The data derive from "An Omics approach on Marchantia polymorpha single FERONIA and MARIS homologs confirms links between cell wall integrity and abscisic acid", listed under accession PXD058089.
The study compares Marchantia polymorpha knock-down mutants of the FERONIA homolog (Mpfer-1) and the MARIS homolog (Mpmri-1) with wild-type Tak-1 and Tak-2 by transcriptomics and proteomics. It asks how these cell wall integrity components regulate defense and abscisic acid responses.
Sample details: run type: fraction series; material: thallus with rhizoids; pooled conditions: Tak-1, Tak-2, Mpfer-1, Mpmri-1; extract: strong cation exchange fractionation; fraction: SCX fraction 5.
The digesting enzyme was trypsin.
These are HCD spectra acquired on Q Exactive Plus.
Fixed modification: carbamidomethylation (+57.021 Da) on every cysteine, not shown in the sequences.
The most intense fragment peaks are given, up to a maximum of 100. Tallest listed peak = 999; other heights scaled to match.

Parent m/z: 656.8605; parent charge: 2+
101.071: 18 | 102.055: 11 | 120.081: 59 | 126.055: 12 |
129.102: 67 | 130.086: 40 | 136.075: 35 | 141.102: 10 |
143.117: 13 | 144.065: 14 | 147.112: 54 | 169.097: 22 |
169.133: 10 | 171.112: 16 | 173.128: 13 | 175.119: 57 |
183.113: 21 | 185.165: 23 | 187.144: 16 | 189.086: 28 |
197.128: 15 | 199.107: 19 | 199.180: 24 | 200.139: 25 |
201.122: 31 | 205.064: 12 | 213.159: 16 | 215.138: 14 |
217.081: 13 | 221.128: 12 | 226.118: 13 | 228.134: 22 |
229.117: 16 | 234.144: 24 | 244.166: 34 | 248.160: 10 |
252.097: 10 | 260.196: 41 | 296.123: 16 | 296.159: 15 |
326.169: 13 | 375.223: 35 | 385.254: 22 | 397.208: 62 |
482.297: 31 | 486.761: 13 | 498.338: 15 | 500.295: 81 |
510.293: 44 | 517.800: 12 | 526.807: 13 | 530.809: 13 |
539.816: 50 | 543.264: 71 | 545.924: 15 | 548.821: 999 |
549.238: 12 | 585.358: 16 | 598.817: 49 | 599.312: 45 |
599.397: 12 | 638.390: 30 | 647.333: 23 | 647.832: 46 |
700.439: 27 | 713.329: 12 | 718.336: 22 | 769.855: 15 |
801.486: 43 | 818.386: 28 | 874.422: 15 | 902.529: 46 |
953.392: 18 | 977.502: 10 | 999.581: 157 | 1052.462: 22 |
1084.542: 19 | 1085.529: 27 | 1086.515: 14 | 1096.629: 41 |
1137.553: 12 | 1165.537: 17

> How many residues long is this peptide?
Its length is 12 residues.

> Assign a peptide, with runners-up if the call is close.
DTPPTTTTLPLR (prob. 0.99)

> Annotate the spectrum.
548.821  y10++
999.581  y9+
500.295  y9++
397.208  TPPT internal
175.119  y1+
539.816  y10-H2O++
902.529  y8+
801.486  y7+
1096.629  y10+
189.086  a2+
700.439  y6+
385.254  y3+
199.107  TP internal
187.144  TL-CO internal
171.112  TP-CO internal
296.123  b3-H2O+
296.159  TPP internal
498.338  y4+
197.128  TL-H2O internal
215.138  TL internal
217.081  b2+